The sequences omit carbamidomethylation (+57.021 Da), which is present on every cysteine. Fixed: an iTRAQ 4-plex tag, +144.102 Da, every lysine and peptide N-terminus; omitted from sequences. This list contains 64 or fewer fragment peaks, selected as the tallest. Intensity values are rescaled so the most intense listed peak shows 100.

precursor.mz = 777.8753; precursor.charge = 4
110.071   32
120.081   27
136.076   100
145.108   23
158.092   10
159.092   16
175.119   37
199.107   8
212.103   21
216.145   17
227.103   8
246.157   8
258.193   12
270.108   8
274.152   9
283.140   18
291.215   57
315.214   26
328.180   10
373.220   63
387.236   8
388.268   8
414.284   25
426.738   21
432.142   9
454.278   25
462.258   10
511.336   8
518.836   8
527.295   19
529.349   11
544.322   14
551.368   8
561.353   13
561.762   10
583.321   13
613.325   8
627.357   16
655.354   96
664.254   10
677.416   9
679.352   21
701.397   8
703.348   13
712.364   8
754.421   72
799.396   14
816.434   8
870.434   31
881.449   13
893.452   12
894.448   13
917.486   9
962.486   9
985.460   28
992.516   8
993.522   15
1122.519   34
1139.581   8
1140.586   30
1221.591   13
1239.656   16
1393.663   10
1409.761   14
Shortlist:
1. LDPGQVYASGPNAWDTAVHDASEEYK, almost certain
Calculated monoisotopic mass: 3107.4716 Da
Mass error: +0.2 ppm
Cleavages seen: 16 of 25
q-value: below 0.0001
Protein's organism: Mus musculus
Measured neutral mass: 3107.472 Da
Order taken from the database: P3-G4, A8-D15, T16-A17
Peak labels: 291.215 [y1]; 454.278 [y2]; 583.321 [y3]; 712.364 [y4]; 799.396 [y5]; 870.434 [y6]; 985.460 [y7]; 1122.519 [y8]; 561.762 [y8²⁺]; 1221.591 [y9]; 1393.663 [y11]; 258.193 [b1]; 373.220 [b2]; 527.295 [b4]; 655.354 [b5]; 754.421 [b6]; 917.486 [b7]; 627.357 [a5]; 212.103 [int. PN]; 270.108 [int. DPG]; 283.140 [int. PGQ]; 110.071 [immonium H]; 136.076 [immonium Y]; 159.092 [immonium W]; 145.108 [whole tag]

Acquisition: Sampled organism(s): Mus musculus. Conditions of this sample: material: sperm; itraq mix: Cmtm4 knockout and wild type. Digestion: trypsin. For these measurements the instrument was Q Exactive.